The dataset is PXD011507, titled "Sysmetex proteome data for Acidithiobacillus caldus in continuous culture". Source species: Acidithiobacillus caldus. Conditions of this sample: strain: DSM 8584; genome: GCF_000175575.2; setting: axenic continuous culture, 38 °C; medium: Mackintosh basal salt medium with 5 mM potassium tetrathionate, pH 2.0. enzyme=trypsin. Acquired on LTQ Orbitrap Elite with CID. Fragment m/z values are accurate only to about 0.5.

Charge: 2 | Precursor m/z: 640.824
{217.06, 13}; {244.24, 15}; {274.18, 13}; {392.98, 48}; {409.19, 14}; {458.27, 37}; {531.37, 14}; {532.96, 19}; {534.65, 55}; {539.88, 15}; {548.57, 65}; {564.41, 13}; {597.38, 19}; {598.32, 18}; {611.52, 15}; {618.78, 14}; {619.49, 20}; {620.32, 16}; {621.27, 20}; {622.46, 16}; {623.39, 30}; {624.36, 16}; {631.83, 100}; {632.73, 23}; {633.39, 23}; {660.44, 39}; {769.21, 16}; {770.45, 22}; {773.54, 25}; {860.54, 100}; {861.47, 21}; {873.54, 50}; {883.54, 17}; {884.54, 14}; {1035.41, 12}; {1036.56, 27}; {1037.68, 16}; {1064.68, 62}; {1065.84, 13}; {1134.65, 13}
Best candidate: SEGFSLEEGVVK
How sure: 99%
Other contenders: none found
Calculated mass: 1279.6296 Da; Cleavages seen: 9 of 11; Protein match: Metalloprotease TldD (tldD, A0A1E7YRI2); Organism: Acidithiobacillus caldus; Observed mass: 1279.633 Da; Residues the ladder does not order: E8-V10
Peak annotations:
{217.06, 13} = b2; {244.24, 15} = unassigned; {274.18, 13} = b3; {392.98, 48} = unassigned; {409.19, 14} = unassigned; {458.27, 37} = unassigned; {531.37, 14} = y5; {532.96, 19} = y10++; {534.65, 55} = unassigned; {539.88, 15} = unassigned; {548.57, 65} = unassigned; {564.41, 13} = unassigned; {597.38, 19} = y11++; {598.32, 18} = unassigned; {611.52, 15} = unassigned; {618.78, 14} = unassigned; {619.49, 20} = unassigned; {620.32, 16} = unassigned; {621.27, 20} = b6; {622.46, 16} = unassigned; {623.39, 30} = unassigned; {624.36, 16} = unassigned; {631.83, 100} = parent-H2O++; {632.73, 23} = unassigned; {633.39, 23} = unassigned; {660.44, 39} = y6; {769.21, 16} = unassigned; {770.45, 22} = unassigned; {773.54, 25} = y7; {860.54, 100} = y8; {861.47, 21} = unassigned; {873.54, 50} = unassigned; {883.54, 17} = unassigned; {884.54, 14} = unassigned; {1035.41, 12} = b10; {1036.56, 27} = unassigned; {1037.68, 16} = unassigned; {1064.68, 62} = y10; {1065.84, 13} = y10 13C; {1134.65, 13} = b11